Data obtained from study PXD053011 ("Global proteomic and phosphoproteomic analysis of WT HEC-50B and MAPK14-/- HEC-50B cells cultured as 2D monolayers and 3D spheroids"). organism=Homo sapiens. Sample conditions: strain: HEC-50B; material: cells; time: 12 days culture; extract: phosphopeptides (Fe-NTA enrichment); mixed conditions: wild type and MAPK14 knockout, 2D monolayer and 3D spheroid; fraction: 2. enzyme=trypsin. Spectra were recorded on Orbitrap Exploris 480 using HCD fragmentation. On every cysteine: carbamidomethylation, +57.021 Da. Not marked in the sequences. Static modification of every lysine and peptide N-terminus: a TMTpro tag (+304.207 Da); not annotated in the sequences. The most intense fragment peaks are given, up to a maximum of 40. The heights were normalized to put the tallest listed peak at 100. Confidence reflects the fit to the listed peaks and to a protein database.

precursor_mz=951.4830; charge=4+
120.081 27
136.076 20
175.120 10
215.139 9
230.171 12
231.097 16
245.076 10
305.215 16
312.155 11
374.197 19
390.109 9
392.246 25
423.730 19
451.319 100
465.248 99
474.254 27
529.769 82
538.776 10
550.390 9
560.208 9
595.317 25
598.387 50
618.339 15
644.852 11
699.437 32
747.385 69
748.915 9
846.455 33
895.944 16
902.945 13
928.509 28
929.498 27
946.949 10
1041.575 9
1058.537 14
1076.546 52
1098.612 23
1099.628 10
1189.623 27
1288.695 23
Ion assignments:
mz,ion
451.319,y1 +K
598.387,y2 +F
699.437,y3 +T
928.509,y5 +ND
1041.575,y6 +L
1098.612,y7 +G
392.246,b1 +S
618.339,b3 +PE
747.385,b4 +E
846.455,b5 +V
1076.546,b7 +TE
1189.623,b8 +L
1288.695,b9 +V
929.498,b6-H2O
1058.537,b7-H2O
231.097,TE internal
390.109,DNC internal
120.081,imm F
305.215,tag ion
Match: SPEEVTELVLDNCLCVNGEIEGLNDTFK
Estimated confidence: 0.90
Calculated mass: 3801.8938 Da
Mass error: +2.4 ppm
Matched intensity: 58%
Taxon: Homo sapiens
Neutral mass: 3801.903 Da
Stretches of unproven order: P2-E3, T6-E7, L10-E21, N24-D25